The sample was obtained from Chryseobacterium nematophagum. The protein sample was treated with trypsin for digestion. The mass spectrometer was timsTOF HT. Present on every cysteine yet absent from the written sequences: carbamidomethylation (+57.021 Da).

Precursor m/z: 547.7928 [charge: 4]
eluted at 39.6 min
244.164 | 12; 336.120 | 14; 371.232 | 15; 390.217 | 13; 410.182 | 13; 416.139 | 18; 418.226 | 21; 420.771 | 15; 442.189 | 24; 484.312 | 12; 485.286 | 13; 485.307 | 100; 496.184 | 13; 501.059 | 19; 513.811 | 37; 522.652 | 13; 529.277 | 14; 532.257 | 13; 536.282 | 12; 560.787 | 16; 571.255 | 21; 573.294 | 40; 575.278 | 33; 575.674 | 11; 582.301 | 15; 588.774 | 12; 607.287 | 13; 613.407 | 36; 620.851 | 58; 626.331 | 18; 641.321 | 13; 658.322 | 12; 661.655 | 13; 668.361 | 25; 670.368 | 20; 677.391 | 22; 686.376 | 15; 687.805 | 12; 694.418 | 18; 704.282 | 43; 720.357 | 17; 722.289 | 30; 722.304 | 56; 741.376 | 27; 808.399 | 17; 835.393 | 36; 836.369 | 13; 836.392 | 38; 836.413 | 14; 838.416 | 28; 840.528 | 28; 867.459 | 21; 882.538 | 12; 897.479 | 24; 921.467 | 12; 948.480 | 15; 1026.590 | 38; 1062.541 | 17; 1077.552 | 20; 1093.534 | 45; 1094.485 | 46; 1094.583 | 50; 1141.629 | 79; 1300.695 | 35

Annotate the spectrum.
y4 (485.307), y5 +K (613.407), y7 +NI (840.528), y7 2+ (420.771), y8 2+ +E (485.286), y9 +G (1026.590), y9 2+ (513.811), y10 +D (1141.629), y11 2+ +V (620.851), y12 2+ +L (677.391), b6 (722.304), b7 +I (835.393), b8 +L (948.480), y3-NH3 (371.232), b6-H2O (704.282), prec 2+ (1094.583), internal-KEIL (484.312), b7 isotope (836.392)

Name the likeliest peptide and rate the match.
DFSDKEILVDGENIKPQIK
Conf.: 0.99
Next best: n/a

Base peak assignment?
m/z 485.307, ion y4, the last 4 residues (PQIK), charge 1+.